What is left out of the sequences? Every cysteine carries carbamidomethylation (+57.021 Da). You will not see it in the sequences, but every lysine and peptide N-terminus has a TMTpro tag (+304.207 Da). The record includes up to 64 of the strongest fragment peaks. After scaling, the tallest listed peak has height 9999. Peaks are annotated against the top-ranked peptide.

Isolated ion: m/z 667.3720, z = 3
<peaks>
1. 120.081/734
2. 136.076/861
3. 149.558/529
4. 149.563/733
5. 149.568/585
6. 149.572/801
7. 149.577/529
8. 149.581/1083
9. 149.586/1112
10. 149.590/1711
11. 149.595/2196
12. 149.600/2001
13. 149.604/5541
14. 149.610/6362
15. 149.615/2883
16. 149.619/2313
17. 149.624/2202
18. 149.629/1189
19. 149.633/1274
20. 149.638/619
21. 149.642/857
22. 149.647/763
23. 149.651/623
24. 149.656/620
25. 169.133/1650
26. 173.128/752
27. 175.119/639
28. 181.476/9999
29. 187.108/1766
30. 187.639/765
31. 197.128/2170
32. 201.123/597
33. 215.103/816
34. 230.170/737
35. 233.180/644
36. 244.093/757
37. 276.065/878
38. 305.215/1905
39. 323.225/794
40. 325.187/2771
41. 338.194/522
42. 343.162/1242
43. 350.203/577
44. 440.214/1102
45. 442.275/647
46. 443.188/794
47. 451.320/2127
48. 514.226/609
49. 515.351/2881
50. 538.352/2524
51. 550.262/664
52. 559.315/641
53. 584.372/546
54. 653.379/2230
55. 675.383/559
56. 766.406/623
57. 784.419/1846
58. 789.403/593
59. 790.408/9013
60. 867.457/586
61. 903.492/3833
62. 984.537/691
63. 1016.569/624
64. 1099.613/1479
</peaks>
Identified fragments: tag ion = 305.215, y1 = 451.320, b2 = 515.351, y2 = 538.352, y3 = 653.379, b3 = 675.383, y4-H2O = 766.406, y4 = 784.419, b4 = 790.408, b5 = 903.492, y6 = 984.537, b6 = 1016.569, b7-H2O = 1099.613
Peptide: PLCDLLTVMDSK
ID confidence: confident
Lower-ranked matches: none
Elemental formula: C75[13C]14H152N16[15N]4O26S2; Monoisotopic mass: 1999.0979 Da; Bond coverage: 9 of 11; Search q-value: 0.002; Order not shown by the fragments: P1-L2, T7-V8

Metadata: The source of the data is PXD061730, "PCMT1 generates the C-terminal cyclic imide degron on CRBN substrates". Species in the dataset: Homo sapiens and Mus musculus. Conditions of this sample: run type: fraction series; material: hippocampus; tmt channels: wild type and Crbn knockout mice (4 each); fraction: 4. Proteolytic enzyme: trypsin. Precursors were fragmented using HCD; instrument: Orbitrap Eclipse.